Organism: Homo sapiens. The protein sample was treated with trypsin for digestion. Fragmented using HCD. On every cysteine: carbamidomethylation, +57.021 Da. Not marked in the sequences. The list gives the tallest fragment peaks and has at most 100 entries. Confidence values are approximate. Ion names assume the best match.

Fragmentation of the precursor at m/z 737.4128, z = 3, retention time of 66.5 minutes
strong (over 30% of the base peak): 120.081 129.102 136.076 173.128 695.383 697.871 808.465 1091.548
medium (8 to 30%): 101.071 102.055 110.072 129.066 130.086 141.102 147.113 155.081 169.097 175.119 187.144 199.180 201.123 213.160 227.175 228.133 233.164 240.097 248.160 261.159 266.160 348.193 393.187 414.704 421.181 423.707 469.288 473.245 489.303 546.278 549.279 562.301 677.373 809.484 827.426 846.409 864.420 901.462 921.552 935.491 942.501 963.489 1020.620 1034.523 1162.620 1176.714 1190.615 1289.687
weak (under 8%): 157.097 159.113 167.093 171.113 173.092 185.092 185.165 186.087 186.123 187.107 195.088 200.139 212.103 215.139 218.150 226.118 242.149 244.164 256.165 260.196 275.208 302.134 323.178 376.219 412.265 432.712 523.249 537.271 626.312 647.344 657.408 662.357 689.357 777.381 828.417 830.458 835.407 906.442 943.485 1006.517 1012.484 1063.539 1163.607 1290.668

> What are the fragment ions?
147.113 = y1 +K; 275.208 = y2 +K; 412.265 = y3 +H; 469.288 = y4 +G; 695.383 = y6 +PE; 348.193 = y6^2; 808.465 = y7 +L; 921.552 = y8 +L; 1020.620 = y9 +V; 1176.714 = y11 +GV; 562.301 = b4; 864.420 = b8; 432.712 = b8^2; 963.489 = b9 +V; 1034.523 = b10 +A; 1091.548 = b11 +G; 546.278 = b11^2; 1190.615 = b12 +V; 1289.687 = b13 +V; 129.102 = y1-H2O; 130.086 = y1-NH3; 677.373 = y6-H2O; 846.409 = b8-H2O; 423.707 = b8-H2O^2; 473.245 = b9-H2O^2; 537.271 = b11-H2O^2; 935.491 = a9; 1162.620 = a12; 101.071 = internal AG-CO; 129.066 = internal AG; 157.097 = internal GV; 159.113 = internal SV-CO; 167.093 = internal GH-CO; 169.097 = internal SV-H2O; 171.113 = internal VA; 185.165 = internal VL-CO; 187.107 = internal SV; 195.088 = internal GH; 199.180 = internal LL-CO; 213.160 = internal VL; 227.175 = internal LL; 228.133 = internal VAG; 256.165 = internal GVV; 266.160 = internal HK; 421.181 = internal PEGH; 549.279 = internal PEGHK; 102.055 = imm E; 110.072 = imm H; 136.076 = imm Y

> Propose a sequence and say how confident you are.
RYLEGTGSVAGVVLLPEGHKK (firm)

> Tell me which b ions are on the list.
b4, b8, b9, b10, b11, b12 and b13.

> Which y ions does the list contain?
y1, y2, y3, y4, y6, y7, y8, y9 and y11.

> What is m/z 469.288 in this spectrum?
Ion y4 is the peak at m/z 469.288: the last 4 residues (GHKK), charge 1+.